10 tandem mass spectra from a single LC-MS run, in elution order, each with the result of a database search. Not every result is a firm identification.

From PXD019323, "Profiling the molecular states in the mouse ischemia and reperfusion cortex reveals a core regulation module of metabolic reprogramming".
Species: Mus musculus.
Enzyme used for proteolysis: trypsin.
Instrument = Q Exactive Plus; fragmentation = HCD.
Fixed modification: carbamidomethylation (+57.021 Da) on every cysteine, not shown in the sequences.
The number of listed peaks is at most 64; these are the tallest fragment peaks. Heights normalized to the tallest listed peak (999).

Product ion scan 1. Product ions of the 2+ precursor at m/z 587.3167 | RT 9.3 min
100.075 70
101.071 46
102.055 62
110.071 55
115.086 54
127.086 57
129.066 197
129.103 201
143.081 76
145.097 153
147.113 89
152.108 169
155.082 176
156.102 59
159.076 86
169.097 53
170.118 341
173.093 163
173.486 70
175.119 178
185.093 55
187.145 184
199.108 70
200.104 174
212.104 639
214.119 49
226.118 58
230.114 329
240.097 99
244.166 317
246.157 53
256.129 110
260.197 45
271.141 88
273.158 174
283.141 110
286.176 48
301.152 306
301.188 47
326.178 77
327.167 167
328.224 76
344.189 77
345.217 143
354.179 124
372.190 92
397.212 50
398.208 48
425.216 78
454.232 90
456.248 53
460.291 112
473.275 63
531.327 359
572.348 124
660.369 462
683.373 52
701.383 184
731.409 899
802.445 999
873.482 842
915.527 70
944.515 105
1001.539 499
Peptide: ATGAAAAEAK[+86.0368]AR, 90%
Formula: C48H84N16O18
Backbone bonds with an ion: 10 of 11
Peak annotations: y1 175.119; y2 246.157; y3 460.291; y4 531.327; y5 660.369; y6 731.409; y7 802.445; y8 873.482; y9 944.515; y10 1001.539; b2 173.093; b3 230.114; b4 301.152; b5 372.190; b2-H2O 155.082; b3-H2O 212.104; b4-H2O 283.141; b5-H2O 354.179; b6-H2O 425.216; a2 145.097; a4 273.158; int(GA-CO) 101.071; int(AA-CO) 115.086; int(GA) 129.066; int(AA) 143.081; int(TG) 159.076; int(GAA) 200.104; int(AAA) 214.119; int(GAAA) 271.141; int(AK[+86.0368]) 286.176; immonium E 102.055

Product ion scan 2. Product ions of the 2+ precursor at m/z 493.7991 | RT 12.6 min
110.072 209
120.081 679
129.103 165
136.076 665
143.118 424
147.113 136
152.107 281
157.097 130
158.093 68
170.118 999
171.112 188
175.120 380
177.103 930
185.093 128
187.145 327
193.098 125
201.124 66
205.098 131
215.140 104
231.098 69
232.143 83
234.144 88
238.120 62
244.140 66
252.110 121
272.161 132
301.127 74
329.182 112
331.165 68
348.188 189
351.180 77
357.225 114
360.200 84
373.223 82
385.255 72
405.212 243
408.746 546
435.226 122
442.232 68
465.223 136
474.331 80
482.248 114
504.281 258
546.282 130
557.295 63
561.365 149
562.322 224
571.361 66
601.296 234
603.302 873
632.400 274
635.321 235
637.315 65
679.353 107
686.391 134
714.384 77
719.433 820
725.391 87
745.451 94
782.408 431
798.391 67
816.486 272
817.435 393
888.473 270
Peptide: VAPSASK[+86.0368]LK, 90%
Formula: C44H79N11O14
Backbone bonds with an ion: 6 of 8
Peak annotations: y1 147.113; y3 474.331; y4 561.365; y5 632.400; y6 719.433; y7 816.486; y7^2+ 408.746; b2 171.112; y1-H2O 129.103; a2 143.118; int(PSASK[+86.0368]) 557.295

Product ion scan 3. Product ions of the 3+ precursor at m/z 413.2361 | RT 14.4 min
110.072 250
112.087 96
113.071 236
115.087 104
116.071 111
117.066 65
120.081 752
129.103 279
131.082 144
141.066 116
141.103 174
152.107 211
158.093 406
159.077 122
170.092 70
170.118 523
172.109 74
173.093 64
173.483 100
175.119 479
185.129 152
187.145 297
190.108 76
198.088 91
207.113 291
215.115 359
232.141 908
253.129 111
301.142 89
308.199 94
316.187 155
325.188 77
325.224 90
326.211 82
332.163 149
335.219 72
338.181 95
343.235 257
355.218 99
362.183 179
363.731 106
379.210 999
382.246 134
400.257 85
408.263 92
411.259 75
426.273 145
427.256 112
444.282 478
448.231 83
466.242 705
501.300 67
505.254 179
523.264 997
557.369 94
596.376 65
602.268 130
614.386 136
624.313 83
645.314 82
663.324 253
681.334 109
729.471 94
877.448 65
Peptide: KK[+86.0368]TLGTGSFGR, 85%
Formula: C54H92N16O17
Backbone bonds with an ion: 9 of 10
Peak annotations: y1 175.119; y2 232.141; y3 379.210; y3^2+ 190.108; y4 466.242; y5 523.264; y6 624.313; y7 681.334; b2 343.235; b3 444.282; b4 557.369; b5 614.386; y1-NH3 158.093; y2-NH3 215.115; y3-NH3 362.183; y4-H2O 448.231; y5-H2O 505.254; y5-H2O^2+ 253.129; y7-H2O 663.324; y7-H2O^2+ 332.163; y9-H2O 877.448; b2-H2O 325.224; b2-NH3 326.211; b3-H2O 426.273; b3-NH3 427.256; b5-H2O 596.376; int(GT-CO) 131.082; int(GT-H2O) 141.066; int(GT) 159.077; int(K[+86.0368]T) 316.187; immonium R-NH3 112.087; immonium F 120.081

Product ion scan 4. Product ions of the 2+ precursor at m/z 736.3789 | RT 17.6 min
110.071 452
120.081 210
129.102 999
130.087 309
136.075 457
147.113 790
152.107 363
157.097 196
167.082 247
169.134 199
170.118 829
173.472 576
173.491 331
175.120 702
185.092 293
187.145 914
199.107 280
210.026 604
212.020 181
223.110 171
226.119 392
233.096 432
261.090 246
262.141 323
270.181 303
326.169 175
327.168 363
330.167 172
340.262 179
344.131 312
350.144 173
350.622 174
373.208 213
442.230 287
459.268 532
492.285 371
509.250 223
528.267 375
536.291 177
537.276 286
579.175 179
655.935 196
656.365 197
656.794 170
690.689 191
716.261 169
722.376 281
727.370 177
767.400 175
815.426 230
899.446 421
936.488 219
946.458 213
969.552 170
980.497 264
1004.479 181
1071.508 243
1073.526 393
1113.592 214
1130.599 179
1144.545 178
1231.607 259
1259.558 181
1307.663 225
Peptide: GVLEHTEK[+86.0368]MVDK, 90%
Formula: C63H106N16O22S
Backbone bonds with an ion: 7 of 11
Peak annotations: y1 147.113; y2 262.141; y7 936.488; y8 1073.526; y8^2+ 537.276; b2 157.097; b3 270.181; b5 536.291; b8 980.497; y1-NH3 130.087; y8-H2O^2+ 528.267; a2 129.102; precursor-H2O^2+ 727.370; immonium H 110.071

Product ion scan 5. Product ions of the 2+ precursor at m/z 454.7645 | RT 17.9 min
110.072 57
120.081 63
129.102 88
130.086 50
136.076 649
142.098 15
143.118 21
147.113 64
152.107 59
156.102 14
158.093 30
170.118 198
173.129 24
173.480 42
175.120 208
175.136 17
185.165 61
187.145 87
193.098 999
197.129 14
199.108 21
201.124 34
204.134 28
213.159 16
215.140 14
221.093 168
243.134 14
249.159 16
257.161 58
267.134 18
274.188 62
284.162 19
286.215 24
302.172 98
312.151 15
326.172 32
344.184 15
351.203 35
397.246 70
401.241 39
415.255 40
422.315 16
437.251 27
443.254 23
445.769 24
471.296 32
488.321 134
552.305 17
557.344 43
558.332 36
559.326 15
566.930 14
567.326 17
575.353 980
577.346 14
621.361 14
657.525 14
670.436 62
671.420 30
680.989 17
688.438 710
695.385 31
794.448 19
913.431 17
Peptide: GYLSK[+86.0368]VR, 90%
Formula: C41H69N11O12
Backbone bonds with an ion: 5 of 6
Peak annotations: y1 175.120; y2 274.188; y3 488.321; y4 575.353; y5 688.438; b2 221.093; y1-NH3 158.093; y2-NH3 257.161; y3-NH3 471.296; y4-H2O 557.344; y4-NH3 558.332; a2 193.098; int(LS-CO) 173.129; int(LS) 201.124; int(SK[+86.0368]-H2O) 284.162; int(SK[+86.0368]) 302.172; int(LSK[+86.0368]-H2O) 397.246; int(SK[+86.0368]V) 401.241; int(LSK[+86.0368]) 415.255; immonium Y 136.076

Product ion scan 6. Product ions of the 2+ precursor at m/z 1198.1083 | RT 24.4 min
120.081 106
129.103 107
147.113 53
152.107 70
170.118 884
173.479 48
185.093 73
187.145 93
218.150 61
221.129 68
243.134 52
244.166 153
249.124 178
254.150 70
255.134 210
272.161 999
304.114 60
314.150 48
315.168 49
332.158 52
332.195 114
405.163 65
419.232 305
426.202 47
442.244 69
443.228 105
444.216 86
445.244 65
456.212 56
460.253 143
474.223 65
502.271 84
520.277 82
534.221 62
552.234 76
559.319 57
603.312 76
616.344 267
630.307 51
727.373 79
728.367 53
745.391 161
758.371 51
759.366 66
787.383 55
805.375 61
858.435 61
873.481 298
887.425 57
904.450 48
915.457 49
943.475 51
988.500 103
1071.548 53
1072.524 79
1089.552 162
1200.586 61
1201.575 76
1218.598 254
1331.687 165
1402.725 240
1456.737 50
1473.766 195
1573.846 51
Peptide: GK[+86.0368]FTTSDVAAIETDKEGVQNAK, 90%
Formula: C102H167N27O39
Backbone bonds with an ion: 17 of 21
Peak annotations: y1 147.113; y2 218.150; y3 332.195; y4 460.253; y5 559.319; y6 616.344; y7 745.391; y8 873.481; y9 988.500; y10 1089.552; y11 1218.598; y12 1331.687; y13 1402.725; y14 1473.766; b2 272.161; b3 419.232; b4 520.277; y1-H2O 129.103; y3-NH3 315.168; y4-H2O 442.244; y4-NH3 443.228; y7-H2O 727.373; y7-NH3 728.367; y10-H2O 1071.548; y10-NH3 1072.524; y11-H2O 1200.586; y11-NH3 1201.575; y14-NH3 1456.737; b2-H2O 254.150; b2-NH3 255.134; b4-H2O 502.271; b5-H2O 603.312; b7-H2O 805.375; b8-H2O 904.450; a2 244.166; int(FT-CO) 221.129; int(IE) 243.134; int(FT) 249.124; int(TSD) 304.114; int(QNA) 314.150; int(TTSD) 405.163; int(ETDK) 474.223; immonium F 120.081

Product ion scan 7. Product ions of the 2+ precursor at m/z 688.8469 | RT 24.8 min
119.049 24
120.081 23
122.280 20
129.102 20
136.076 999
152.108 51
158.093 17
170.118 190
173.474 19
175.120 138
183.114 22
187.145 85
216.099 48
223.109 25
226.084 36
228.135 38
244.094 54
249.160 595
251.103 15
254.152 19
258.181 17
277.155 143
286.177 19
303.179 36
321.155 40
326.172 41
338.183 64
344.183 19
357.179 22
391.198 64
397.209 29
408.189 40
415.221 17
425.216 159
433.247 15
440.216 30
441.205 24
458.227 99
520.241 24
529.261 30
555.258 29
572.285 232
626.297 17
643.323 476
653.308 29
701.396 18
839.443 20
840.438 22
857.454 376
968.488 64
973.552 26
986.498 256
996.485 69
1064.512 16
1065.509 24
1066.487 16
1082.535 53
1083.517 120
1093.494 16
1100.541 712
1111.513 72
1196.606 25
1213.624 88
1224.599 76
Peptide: YLNEK[+86.0368]AFSYR, 90%
Formula: C64H93N15O19
Backbone bonds with an ion: 9 of 9
Peak annotations: y1 175.120; y2 338.183; y3 425.216; y4 572.285; y5 643.323; y6 857.454; y7 986.498; y8 1100.541; y9 1213.624; b2 277.155; b3 391.198; b4 520.241; y1-NH3 158.093; y2-NH3 321.155; y3-NH3 408.189; y4-NH3 555.258; y5-NH3 626.297; y6-H2O 839.443; y7-H2O 968.488; y8-H2O 1082.535; y8-NH3 1083.517; y9-NH3 1196.606; a2 249.160; int(NE-CO) 216.099; int(SY-CO) 223.109; int(NE-H2O) 226.084; int(LN) 228.135; int(NE) 244.094; int(SY) 251.103; int(K[+86.0368]A-CO) 258.181; int(K[+86.0368]A) 286.177; int(EK[+86.0368]-H2O) 326.172; int(EK[+86.0368]) 344.183; int(LNE) 357.179; int(EK[+86.0368]A-H2O) 397.209; int(EK[+86.0368]A) 415.221; int(K[+86.0368]AF) 433.247; int(NEK[+86.0368]-H2O) 440.216; int(NEK[+86.0368]) 458.227; int(NEK[+86.0368]A) 529.261; immonium F 120.081; immonium Y 136.076

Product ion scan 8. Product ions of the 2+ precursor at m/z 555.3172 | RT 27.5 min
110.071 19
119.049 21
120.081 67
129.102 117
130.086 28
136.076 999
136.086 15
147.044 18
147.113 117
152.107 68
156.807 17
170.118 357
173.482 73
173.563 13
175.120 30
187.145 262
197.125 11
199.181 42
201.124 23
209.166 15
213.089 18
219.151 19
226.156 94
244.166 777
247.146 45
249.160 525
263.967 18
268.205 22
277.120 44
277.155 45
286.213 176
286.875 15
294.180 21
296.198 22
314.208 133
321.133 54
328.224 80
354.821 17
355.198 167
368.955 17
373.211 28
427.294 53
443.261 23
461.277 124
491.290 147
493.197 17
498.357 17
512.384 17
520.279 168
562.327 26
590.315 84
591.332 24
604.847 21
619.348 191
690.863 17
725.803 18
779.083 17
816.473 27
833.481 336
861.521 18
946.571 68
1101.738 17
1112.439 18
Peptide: YLK[+86.0368]VFEPK, 90%
Formula: C55H84N10O14
Backbone bonds with an ion: 7 of 7
Peak annotations: y1 147.113; y2 244.166; y3 373.211; y4 520.279; y5 619.348; y6 833.481; y7 946.571; b2 277.155; b3 491.290; y1-H2O 129.102; y1-NH3 130.086; y2-H2O 226.156; y3-H2O 355.198; a2 249.160; int(VF-CO) 219.151; int(VF) 247.146; int(FE) 277.120; int(K[+86.0368]V-CO) 286.213; int(K[+86.0368]V) 314.208; int(LK[+86.0368]) 328.224; int(LK[+86.0368]V) 427.294; int(K[+86.0368]VF) 461.277; immonium F 120.081; immonium Y 136.076

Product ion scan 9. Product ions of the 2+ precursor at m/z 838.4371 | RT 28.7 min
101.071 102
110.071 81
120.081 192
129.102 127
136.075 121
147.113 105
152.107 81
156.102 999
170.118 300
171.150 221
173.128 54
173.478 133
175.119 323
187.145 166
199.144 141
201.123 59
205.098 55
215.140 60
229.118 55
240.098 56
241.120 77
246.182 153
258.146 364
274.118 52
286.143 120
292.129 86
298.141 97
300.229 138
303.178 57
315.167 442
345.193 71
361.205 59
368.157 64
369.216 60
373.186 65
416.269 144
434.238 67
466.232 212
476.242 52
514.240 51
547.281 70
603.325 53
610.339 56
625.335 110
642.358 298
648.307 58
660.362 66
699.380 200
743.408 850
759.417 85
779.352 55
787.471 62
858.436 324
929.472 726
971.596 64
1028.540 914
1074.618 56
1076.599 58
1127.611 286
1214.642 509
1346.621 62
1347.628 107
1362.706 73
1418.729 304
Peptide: GK[+72.0211]GFSVVADTPELQR, 90%
Formula: C73H118N20O25
Backbone bonds with an ion: 11 of 14
Peak annotations: y1 175.119; y2 303.178; y5 642.358; y6 743.408; y7 858.436; y8 929.472; y9 1028.540; y10 1127.611; y11 1214.642; y13 1418.729; b2 258.146; b3 315.167; y5-NH3 625.335; b2-NH3 241.120; b3-NH3 298.141; int(VV-CO) 171.150; int(VV) 199.144; int(GF) 205.098; int(GFS-H2O) 274.118; int(VAD) 286.143; int(GFS) 292.129; immonium Q 101.071; immonium F 120.081

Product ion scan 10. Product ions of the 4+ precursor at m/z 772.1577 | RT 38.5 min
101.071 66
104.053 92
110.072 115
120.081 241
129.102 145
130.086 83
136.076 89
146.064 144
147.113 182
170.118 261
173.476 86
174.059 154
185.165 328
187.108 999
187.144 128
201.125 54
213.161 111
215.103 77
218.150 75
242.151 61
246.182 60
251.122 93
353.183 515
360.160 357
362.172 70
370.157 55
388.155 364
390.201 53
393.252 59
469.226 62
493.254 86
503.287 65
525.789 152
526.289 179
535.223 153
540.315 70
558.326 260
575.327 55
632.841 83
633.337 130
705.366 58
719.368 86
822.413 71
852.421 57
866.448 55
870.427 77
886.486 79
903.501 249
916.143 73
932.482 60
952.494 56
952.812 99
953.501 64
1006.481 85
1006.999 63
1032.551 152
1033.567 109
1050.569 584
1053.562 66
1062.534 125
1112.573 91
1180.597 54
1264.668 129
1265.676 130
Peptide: VLQSIANHVLFTK[+86.0368]EEHMRPFNDFVK, 30%
Peak annotations: y1 147.113; y2 246.182; y3 393.252; y7 866.448; y16^2+ 1062.534; y18^2+ 1180.597; b2 213.161; b17^2+ 1032.551; y1-H2O 129.102; y1-NH3 130.086; a2 185.165; immonium Q 101.071; immonium M 104.053; immonium H 110.072; immonium F 120.081